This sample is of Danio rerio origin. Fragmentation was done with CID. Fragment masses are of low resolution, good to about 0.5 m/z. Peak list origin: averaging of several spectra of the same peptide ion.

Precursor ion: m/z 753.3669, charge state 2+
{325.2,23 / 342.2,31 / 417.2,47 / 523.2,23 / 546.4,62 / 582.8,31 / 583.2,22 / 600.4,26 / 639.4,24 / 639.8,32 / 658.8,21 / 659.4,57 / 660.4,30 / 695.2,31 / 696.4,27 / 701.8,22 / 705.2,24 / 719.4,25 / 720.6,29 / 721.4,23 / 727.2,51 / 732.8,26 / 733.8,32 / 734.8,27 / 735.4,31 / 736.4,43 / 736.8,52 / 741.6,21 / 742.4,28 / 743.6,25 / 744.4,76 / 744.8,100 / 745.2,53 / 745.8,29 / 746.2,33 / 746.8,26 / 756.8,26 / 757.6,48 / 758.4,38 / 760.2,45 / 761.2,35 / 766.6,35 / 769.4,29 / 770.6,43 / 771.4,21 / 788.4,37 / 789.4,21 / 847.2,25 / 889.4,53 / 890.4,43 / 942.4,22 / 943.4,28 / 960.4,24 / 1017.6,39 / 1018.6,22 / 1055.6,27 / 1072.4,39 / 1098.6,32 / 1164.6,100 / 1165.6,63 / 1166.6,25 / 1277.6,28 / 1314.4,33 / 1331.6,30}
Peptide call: NNLM(+15.99)QTELEELR
Chance of being right: 99%
Runners-up: none close
Mods: oxidation on M4
Formula: C61H104N18O24S
Calculated monoisotopic mass: 1504.7192 Da
Bonds covered: 9 of 11
Interpreted peaks: b_3-NH3 325.2 | b_3 342.2 | y_3 417.2 | y_4 546.4 | y_9^2 582.8 | b_5-NH3 600.4 | y_10^2 639.4 | y_5 659.4 | y_5 M+1 660.4 | prec-H2O^2 744.8 | y_6 788.4 | y_6 M+1 789.4 | b_7 847.2 | y_7 889.4 | b_8-H2O 942.4 | b_8-NH3 943.4 | b_8 960.4 | y_8 1017.6 | y_8 M+1 1018.6 | y_9 1164.6 | y_9 M+1 1165.6 | y_10 1277.6 | b_11 1331.6